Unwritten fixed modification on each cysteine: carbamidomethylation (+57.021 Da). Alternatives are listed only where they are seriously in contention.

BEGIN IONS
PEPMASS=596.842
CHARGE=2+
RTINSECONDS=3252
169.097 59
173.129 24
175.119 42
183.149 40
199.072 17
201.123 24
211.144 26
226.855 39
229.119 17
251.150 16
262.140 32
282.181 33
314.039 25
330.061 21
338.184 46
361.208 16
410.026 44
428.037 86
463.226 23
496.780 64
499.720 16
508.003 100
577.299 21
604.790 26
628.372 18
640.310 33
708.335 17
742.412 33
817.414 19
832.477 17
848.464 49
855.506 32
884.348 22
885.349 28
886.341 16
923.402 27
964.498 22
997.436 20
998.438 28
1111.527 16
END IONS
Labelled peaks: [(173.129, "a2"), (201.123, "b2"), (262.140, "y2"), (338.184, "b3"), (361.208, "y3"), (496.780, "y9 2+"), (628.372, "y6"), (742.412, "y7"), (832.477, "b8"), (855.506, "y8")]
Possible peptides:
1. SLHLNGPIVDK	confident, 99%
Share of listed intensity explained: 24%
Species: Escherichia coli
Measured neutral mass: 1191.669 Da
Order not shown by the fragments: S1-L2, G6-I8, D10-K11

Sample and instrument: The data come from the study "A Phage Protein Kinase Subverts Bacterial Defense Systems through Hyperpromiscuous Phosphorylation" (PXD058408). This sample is of Escherichia coli origin. The study asks how the T7 phage kinase (T7K, gene 0.7) counteracts bacterial defences, using phosphoproteomics of E. coli infected with wild-type T7 and kinase mutants, other phages, or carrying defence systems. The design includes uninfected controls, kinase knockout and catalytic-dead T7 mutants, time courses, and three biological replicates per infection state. Recorded for this sample: material: cells. Digestion protease: trypsin. Peptide fragmentation: HCD.